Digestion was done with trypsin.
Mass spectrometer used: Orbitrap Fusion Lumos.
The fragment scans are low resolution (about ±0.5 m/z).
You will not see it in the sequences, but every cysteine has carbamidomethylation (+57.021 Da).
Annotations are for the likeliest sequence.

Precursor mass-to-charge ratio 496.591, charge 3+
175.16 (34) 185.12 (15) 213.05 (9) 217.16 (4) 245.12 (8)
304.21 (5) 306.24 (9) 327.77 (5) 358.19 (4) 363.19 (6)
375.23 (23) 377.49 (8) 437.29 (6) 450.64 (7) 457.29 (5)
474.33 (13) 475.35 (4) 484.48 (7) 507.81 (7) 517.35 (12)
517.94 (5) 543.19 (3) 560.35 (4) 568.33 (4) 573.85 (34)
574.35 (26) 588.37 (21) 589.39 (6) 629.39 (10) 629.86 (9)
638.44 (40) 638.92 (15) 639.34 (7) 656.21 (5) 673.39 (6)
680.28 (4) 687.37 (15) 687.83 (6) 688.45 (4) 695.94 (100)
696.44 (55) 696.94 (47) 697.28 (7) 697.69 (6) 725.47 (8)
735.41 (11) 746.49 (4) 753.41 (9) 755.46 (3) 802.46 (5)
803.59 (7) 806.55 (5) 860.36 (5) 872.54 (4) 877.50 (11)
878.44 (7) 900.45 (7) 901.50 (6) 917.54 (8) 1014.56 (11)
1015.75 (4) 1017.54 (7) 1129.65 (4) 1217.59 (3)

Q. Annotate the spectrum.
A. 175.16 = y1 +R, 304.21 = y2 +E, 375.23 = y3 +A, 474.33 = y4 +V, 588.37 = y5 +N, 735.41 = y6 +F, 806.55 = y7 +A, 877.50 = y8 +A, 517.35 = y9 2+ +R, 573.85 = y10 2+ +L, 638.44 = y11 2+ +E, 695.94 = y12 2+ +D, 213.05 = b2 +PD, 306.24 = b5 2+ +ELR, 753.41 = b7 +AA, 377.49 = b7 2+, 900.45 = b8 +F, 1014.56 = b9 +N, 507.81 = b9 2+, 358.19 = y3-NH3, 457.29 = y4-NH3, 1129.65 = y10-NH3, 629.39 = y11-H2O 2+, 437.29 = b4-H2O, 185.12 = a2, 475.35 = y4 isotope, 589.39 = y5 isotope, 878.44 = y8 isotope, 1015.75 = b9 isotope

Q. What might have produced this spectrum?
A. PDELRAAFNVAER
Certainty: 0.99

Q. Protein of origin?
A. Uncharacterized protein (CHLRE_03g167400v5, A0A2K3DWT8), residues 275 to 287.